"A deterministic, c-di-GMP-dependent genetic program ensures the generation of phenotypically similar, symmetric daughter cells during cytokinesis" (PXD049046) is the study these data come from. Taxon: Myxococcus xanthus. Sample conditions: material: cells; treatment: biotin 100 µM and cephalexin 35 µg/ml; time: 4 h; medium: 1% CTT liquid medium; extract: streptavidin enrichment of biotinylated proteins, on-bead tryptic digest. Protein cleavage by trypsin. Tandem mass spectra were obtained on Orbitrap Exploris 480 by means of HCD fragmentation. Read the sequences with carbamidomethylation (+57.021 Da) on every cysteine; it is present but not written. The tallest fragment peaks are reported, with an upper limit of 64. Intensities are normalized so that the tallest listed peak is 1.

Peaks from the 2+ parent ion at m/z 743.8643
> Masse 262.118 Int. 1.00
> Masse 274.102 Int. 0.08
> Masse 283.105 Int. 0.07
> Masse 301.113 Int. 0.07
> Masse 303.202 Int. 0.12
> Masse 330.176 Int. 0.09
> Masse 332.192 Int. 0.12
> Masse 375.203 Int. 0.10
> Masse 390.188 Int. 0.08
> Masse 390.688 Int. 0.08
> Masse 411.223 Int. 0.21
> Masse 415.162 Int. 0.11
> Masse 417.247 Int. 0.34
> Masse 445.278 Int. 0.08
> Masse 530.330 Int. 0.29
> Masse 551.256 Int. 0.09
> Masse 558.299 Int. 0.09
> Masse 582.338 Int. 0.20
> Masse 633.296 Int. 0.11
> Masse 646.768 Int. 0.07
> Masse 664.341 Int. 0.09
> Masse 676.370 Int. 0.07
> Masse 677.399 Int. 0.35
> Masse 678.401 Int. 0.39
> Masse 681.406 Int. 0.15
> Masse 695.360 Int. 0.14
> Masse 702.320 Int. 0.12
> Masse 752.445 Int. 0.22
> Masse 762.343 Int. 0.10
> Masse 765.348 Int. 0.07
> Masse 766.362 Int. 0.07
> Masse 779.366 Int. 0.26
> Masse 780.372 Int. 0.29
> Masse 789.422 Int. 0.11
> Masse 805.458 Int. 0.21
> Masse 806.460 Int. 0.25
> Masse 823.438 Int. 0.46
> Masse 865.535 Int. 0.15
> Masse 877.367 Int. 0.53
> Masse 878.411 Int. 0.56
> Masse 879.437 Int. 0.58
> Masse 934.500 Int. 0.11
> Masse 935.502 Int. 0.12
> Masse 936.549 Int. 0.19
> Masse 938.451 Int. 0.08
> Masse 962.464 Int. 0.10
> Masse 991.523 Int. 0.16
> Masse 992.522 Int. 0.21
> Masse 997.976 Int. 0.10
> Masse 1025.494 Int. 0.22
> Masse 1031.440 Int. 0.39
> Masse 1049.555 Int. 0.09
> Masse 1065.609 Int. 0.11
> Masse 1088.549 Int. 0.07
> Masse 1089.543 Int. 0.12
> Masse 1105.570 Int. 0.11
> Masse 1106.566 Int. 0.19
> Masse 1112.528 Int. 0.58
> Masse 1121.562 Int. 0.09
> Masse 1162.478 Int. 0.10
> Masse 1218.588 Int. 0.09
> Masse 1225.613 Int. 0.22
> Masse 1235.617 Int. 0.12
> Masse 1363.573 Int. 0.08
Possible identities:
#1 FNISSDPMAIYTK: 0.99
Modifications: none
Molecular formula: C67H103N15O21S
Precursor mass error: -2.2 ppm
Share of listed intensity explained: 24%
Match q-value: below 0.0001
Observed mass: 1485.714 Da
Stretches of unproven order: F1-N2, S5-D6, P7-I10, Y11-K13
Marked peaks:
mz,ion
411.22,y3
823.44,y7
1025.49,y9
1112.53,y10
1225.61,y11
262.12,b2
375.20,b3
415.16,internal DPMA
Probably co-isolated: RDFVDEDPGMEALAVHINAK, charge 3, m/z 743.03; its peaks: y3 332.19, y4 445.28, y5 582.34, b5 633.30, y6 681.41, y7 752.45, b6 762.34, b7 877.37, b9 1031.44, y10 1065.61, b10 1162.48